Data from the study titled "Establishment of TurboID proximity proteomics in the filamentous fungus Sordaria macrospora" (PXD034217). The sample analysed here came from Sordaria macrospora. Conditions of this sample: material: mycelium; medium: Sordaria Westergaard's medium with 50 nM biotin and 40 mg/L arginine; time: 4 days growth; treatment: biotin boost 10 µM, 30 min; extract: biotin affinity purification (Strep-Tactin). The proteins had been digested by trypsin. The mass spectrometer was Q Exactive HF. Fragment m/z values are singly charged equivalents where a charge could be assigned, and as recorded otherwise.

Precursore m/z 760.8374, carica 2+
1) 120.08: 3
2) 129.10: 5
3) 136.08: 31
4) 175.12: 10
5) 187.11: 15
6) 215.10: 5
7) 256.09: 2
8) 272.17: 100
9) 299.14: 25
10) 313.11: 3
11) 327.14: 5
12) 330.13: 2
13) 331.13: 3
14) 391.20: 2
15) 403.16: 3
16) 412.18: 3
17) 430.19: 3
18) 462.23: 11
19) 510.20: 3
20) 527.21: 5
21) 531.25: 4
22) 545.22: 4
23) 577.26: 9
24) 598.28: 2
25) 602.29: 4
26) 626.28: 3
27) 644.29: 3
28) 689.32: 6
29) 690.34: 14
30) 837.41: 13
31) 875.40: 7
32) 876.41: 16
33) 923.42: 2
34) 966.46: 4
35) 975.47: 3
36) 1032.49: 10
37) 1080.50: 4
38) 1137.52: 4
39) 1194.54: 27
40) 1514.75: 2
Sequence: YYGGNEFIDASER
Reliability: confident
Alternative assignments: none close
Share of listed intensity explained: 43%
Organism: Sordaria macrospora
Measured neutral mass: 1519.660 Da
Fragment assignments:
- imm(F), 120.08
- imm(Y), 136.08
- y1+, 175.12
- a2+, 299.14
- b2+, 327.14
- y3+, 391.20
- y4+, 462.23
- y5+, 577.26
- y6+, 690.34
- y7+, 837.41
- y8+, 966.46
- y9+, 1080.50
- y10+, 1137.52
- y11+, 1194.54